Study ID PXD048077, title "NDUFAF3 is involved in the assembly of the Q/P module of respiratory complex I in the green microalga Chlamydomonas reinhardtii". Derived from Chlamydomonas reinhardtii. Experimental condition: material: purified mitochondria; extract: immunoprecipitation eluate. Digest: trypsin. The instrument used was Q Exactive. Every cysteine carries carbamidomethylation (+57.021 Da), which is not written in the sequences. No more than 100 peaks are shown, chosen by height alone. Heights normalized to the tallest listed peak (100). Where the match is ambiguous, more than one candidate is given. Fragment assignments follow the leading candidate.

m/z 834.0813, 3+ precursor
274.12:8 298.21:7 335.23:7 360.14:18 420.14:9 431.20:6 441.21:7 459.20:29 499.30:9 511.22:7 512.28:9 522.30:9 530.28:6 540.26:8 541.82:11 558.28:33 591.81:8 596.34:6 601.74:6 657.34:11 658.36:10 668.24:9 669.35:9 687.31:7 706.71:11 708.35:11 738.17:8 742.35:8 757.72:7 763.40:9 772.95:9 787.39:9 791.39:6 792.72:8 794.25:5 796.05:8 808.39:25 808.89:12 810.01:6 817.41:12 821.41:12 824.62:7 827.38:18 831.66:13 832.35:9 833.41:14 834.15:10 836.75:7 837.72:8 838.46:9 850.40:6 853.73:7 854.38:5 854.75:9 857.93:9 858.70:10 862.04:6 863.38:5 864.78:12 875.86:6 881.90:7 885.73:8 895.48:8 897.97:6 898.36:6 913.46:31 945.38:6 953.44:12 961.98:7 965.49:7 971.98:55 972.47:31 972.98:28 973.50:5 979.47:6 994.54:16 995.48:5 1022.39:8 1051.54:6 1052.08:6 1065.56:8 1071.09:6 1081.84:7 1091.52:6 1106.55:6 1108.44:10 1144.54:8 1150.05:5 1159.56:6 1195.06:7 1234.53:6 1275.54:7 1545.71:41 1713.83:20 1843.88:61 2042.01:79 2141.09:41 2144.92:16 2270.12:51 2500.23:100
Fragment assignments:
| m/z | ion |
|---|---|
| 298.21 | internal-VVV |
| 360.14 | b3 |
| 459.20 | b4 |
| 530.28 | a5 |
| 540.26 | b5-18 |
| 558.28 | b5 |
| 657.34 | b6 |
| 708.35 | y14^2 |
| 808.39 | y16^2 |
| 857.93 | y17^2 |
| 971.98 | y19^2 |
| 1843.88 | y18 |
| 2042.01 | y20 |
| 2141.09 | y21 |
| 2270.12 | y22 |
| 2500.23 | prec |
Plausible peptides:
1) TEEVVVEVAEGDAADVDRAVEAAR [highly likely]
Modified residues: none
Chemical formula: C103H170N30O42
Precursor mass error: +5.3 ppm
Explained intensity: 41%
Bond coverage: 8 of 23
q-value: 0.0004
Taxon: Chlamydomonas reinhardtii